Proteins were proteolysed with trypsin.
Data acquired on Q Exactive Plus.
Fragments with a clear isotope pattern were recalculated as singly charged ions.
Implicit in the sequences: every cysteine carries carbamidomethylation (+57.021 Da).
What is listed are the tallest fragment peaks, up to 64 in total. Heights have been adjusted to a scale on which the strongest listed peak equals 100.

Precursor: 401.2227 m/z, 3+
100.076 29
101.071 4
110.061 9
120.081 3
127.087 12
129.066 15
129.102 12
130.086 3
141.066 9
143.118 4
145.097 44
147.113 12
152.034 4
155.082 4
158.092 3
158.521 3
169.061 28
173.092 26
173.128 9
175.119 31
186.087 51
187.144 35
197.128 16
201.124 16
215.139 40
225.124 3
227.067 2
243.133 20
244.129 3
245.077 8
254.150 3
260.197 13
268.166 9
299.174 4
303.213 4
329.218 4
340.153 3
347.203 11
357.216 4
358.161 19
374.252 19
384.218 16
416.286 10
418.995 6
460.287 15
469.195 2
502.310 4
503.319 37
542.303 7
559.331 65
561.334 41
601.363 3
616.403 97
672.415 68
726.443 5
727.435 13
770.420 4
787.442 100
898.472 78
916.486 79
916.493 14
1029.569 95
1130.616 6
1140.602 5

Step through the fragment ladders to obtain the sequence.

The neutral mass calculated from the precursor m/z 401.2227 and charge 3+ is 1200.646 Da.

y series, read from the C-terminus, starting from water plus a proton (19.018):
y1 175.119: +156.101 = R
y2 303.213: +128.094 = K
y3 374.252: +71.039 = A
y4 502.310: +128.058 = Q
y5 559.331: +57.021 = G
y6 672.415: +113.084 = L/I
y7 787.442: +115.027 = D
y8 916.486: +129.044 = E
y9 1029.569: +113.083 = L/I
y10 1130.616: +101.047 = T
Last y ion to whole peptide (MH+): 71.04 = A

The sequence assigned to this spectrum is ATLEDLGQAKR, and its computed mass is 1200.646 Da. Telling L from I takes more than these masses.

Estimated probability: 0.99
Fragment ions:
| m/z | ion |
|---|---|
| 787.442 | y7 |
| 1029.569 | y9 |
| 916.486 | y8 |
| 898.472 | y8-H2O |
| 672.415 | y6 |
| 559.331 | y5 |
| 186.087 | GQ internal |
| 145.097 | a2 |
| 215.139 | TL internal |
| 187.144 | TL-CO internal |
| 175.119 | y1 |
| 173.092 | b2 |
| 243.133 | LE internal |
| 358.161 | LED internal |
| 374.252 | y3 |
| 197.128 | TL-H2O internal |
| 268.166 | b3-H2O |
| 245.077 | ED internal |
| 542.303 | y5-NH3 |
| 1130.616 | y10 |
| 502.310 | y4 |
| 299.174 | LGQ internal |
| 101.071 | immonium Q |
| 155.082 | b2-H2O |
| 303.213 | y2 |
| 770.420 | y7-NH3 |
| 225.124 | LE-H2O internal |
| 158.092 | y1-NH3 |
| 340.153 | LED-H2O internal |
| 227.067 | ED-H2O internal |